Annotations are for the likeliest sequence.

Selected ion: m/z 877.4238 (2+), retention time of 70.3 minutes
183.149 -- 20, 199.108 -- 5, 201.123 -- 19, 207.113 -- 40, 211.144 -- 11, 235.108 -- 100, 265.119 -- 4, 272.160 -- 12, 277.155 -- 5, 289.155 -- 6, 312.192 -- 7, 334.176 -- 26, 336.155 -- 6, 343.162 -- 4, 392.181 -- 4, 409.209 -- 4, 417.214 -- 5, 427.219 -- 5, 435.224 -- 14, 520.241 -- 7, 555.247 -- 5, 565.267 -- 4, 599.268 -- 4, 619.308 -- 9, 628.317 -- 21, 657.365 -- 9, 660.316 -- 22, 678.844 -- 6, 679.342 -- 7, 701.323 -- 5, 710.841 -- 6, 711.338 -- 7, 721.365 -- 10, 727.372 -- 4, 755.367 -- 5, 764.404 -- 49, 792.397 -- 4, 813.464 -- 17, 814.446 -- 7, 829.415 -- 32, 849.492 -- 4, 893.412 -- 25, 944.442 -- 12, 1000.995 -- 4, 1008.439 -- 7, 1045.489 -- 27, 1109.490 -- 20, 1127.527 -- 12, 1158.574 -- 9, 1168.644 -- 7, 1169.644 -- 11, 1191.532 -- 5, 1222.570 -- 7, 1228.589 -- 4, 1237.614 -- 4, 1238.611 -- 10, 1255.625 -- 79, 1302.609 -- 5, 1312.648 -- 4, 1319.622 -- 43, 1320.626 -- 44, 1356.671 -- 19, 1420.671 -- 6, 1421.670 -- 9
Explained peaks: 207.113 = a(2)+ | 235.108 = b(2)+ | 272.160 = int(AVT) | 312.192 = int(TPL) | 334.176 = b(3)+ | 417.214 = b(4)-H2O+ | 427.219 = int(PLTD) | 435.224 = b(4)+ | 555.247 = y(10)++ | 565.267 = y(5)+ | 599.268 = int(PLTDGD) | 628.317 = y(12)-CH4SO++ | 657.365 = y(6)-CH4SO+ | 660.316 = y(12)++ | 678.844 = y(13)-CH4SO++ | 679.342 = y(13)-CH4SO++ iso1 | 710.841 = y(13)++ | 711.338 = y(13)++ iso1 | 721.365 = y(6)+ | 829.415 = y(8)-CH4SO+ | 893.412 = y(8)+ | 944.442 = y(9)-CH4SO+ | 1008.439 = y(9)+ | 1045.489 = y(10)-CH4SO+ | 1109.490 = y(10)+ | 1158.574 = y(11)-CH4SO+ | 1222.570 = y(11)+ | 1255.625 = y(12)-CH4SO+ | 1302.609 = y(12)-NH3+ | 1319.622 = y(12)+ | 1320.626 = y(12)+ iso1 | 1356.671 = y(13)-CH4SO+ | 1420.671 = y(13)+ | 1421.670 = y(13)+ iso1
Matches:
1. YAVTPLTDGDRPM(+15.99)SSK (near certain)
Mods: oxidation on M13
Mass error: -1.3 ppm
Organism: Chlorobaculum tepidum
Measured neutral mass: 1752.833 Da
Residues the ladder does not order: Y1-A2, G9-D10, P12-K16

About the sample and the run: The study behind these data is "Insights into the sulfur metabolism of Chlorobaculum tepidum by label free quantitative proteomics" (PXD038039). The sample originates from Chlorobaculum tepidum TLS. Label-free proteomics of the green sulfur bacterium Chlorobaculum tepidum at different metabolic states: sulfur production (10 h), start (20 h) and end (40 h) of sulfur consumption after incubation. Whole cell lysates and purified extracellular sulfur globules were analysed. Conditions of this sample: material: whole cell lysate; time: 40 hours post incubation. Digestion enzyme: trypsin. Precursors were fragmented using HCD.